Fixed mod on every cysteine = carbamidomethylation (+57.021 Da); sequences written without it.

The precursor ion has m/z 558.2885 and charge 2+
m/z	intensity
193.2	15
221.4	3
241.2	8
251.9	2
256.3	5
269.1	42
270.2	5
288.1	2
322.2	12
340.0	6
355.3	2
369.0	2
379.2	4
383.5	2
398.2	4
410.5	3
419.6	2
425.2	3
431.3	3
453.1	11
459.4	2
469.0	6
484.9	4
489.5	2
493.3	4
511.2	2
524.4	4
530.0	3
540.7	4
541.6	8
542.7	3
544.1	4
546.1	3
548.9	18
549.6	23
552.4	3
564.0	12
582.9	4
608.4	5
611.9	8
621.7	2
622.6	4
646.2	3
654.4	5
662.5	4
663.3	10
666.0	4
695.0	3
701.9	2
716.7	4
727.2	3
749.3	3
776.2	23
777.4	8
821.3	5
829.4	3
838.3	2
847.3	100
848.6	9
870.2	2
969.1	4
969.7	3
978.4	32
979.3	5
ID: HMALVANTMK
Reliability: high, 99%
Could also be: none
Chemical formula: C47H82N14O13S2 | Calculated mass: 1114.5627 Da | Precursor mass error: -0.2 ppm | Matched intensity: 61% | Cleavages seen: 8 of 9 | Protein: Beta-ketoacyl-[acyl-carrier-protein] synthase III (fabH, A0A2T5IKG6) | Position in protein: 187-196
Annotation:
y3: 379.2
y4: 493.3
y5: 564.0
y6: 663.3
y7: 776.2
y8: 847.3
y9: 978.4
b2: 269.1
b3: 340.0
b4: 453.1
b8: 838.3
y5-H2O: 546.1
y6-NH3: 646.2
y8-H2O: 829.4
b3-H2O: 322.2
b8-NH3: 821.3
a4: 425.2
p-H2O^2: 548.9
y7 isotope: 777.4
y9 isotope: 979.3

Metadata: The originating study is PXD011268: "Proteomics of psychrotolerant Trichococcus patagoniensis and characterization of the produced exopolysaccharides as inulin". The sample under study is from Trichococcus patagoniensis. The study examines cold adaptation in the psychrotolerant bacterium Trichococcus patagoniensis, which grows best at 30 °C but can grow below 0 °C and produces exopolysaccharide in the cold. Proteomes of cells grown at 0 °C and 30 °C were compared in quadruplicate cultures. Each sample was split into 4 gel slices, and the exopolysaccharide was characterised. Sample details: strain: DSM 18806T; material: cells; treatment: growth at 30 °C; extract: French press lysate, in-gel tryptic digest; fraction: gel slice c. The protease here was trypsin. Fragmentation by CID; spectra measured on LTQ Orbitrap. Low-resolution MS/MS; allow 0.5 m/z on fragment masses.